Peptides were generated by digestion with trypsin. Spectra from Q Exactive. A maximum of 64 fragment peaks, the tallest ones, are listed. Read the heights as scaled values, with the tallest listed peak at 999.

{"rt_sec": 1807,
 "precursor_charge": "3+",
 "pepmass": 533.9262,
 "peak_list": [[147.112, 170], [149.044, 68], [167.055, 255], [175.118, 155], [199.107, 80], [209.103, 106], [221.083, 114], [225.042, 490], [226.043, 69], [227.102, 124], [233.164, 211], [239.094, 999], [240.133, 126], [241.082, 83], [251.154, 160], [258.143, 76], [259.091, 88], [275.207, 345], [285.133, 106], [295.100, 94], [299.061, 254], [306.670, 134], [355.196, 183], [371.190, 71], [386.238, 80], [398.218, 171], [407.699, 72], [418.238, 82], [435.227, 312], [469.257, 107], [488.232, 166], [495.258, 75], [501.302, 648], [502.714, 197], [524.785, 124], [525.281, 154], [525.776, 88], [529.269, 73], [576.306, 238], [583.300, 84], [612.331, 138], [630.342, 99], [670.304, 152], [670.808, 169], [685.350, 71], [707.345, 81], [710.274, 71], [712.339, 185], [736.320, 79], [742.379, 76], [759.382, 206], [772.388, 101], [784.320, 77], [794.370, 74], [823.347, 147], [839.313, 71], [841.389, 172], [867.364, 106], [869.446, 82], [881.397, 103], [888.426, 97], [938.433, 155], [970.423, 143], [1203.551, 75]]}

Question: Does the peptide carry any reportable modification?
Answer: None.

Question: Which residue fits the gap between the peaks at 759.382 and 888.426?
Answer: Difference 129.044, in line with glutamate (E) (residue mass 129.043).

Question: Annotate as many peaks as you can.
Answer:
m/z 147.112: y1 +K
m/z 275.207: y2 +K
m/z 501.302: y4 +PE
m/z 251.154: y4++
m/z 630.342: y5 +E
m/z 759.382: y6 +E
m/z 888.426: y7 +E
m/z 670.304: y11++
m/z 398.218: b3 +LFH
m/z 469.257: b4 +A
m/z 583.300: b5 +N
m/z 712.339: b6 +E
m/z 841.389: b7 +E
m/z 970.423: b8 +E
m/z 386.238: y3-H2O
m/z 612.331: y5-H2O
m/z 306.670: y5-H2O++
m/z 371.190: y6-H2O++
m/z 233.164: a2
m/z 355.196: PEK internal
m/z 670.808: y11++ isotope

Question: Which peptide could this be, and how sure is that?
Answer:
#1 LFHANEEEEPEKK (0.99)

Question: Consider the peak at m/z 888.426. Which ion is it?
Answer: The peak at m/z 888.426 belongs to y7, i.e. the last 7 residues (EEEPEKK), charge 1+.